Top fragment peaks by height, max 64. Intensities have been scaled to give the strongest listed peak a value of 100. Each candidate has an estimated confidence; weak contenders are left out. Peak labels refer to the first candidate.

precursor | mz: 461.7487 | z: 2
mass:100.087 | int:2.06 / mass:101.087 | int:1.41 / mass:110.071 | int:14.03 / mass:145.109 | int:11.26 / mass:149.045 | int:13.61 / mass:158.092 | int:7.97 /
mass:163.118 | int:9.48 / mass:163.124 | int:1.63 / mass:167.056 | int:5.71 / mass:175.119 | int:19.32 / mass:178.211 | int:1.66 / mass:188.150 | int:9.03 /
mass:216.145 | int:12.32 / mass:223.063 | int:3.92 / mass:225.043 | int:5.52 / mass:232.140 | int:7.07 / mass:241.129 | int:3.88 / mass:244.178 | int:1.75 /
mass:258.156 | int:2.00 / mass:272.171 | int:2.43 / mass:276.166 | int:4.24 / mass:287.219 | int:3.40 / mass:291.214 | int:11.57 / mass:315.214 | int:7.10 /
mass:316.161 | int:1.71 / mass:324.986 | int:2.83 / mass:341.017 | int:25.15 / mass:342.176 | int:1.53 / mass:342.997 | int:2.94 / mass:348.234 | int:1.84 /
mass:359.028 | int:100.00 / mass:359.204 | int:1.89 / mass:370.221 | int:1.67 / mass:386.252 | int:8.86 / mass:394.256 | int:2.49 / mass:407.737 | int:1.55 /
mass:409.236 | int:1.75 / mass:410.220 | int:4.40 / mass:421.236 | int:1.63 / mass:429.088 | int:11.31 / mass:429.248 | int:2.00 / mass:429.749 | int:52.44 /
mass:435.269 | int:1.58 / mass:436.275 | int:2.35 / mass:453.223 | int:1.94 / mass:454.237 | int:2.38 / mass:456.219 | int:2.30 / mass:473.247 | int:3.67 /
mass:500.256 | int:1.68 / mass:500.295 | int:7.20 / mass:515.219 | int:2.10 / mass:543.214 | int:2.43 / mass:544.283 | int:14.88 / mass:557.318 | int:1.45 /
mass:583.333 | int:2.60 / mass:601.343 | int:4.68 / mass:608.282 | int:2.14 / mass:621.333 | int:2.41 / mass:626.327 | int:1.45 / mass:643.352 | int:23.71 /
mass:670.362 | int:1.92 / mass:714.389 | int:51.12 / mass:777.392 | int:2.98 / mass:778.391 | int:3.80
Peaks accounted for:
- 175.12: y1 +R
- 608.28: y5
- 216.15: b1 +[+144.1021]-A
- 315.21: b2 +V
- 386.25: b3 +A
- 500.30: b4 +N
- 601.34: b5 +T
- 158.09: y1-NH3
- 258.16: y2-CH4SO
- 359.20: y3-CH4SO
- 473.25: y4-CH4SO
- 544.28: y5-CH4SO
- 643.35: y6-CH4SO
- 583.33: b5-H2O
- 188.15: a1
- 287.22: a2
- 429.75: precursor-CH4SO^2
- 145.11: cleaved tag
Sequence: [+144.1021]-AVANTM[+15.9949]R
How sure: high
Mods: an iTRAQ 4-plex tag on the N-terminus and oxidation on M6 | Monoisotopic mass: 921.4824 Da | Protein: T-complex protein 1 subunit epsilon (Cct5, P80316) | Order not fixed by the main ion series: none

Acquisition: The sample under study is from Mus musculus. Sample conditions: material: sperm; itraq mix: Cmtm4 knockout and wild type. Peptides were produced with trypsin as the protease. The instrument in this experiment was Q Exactive.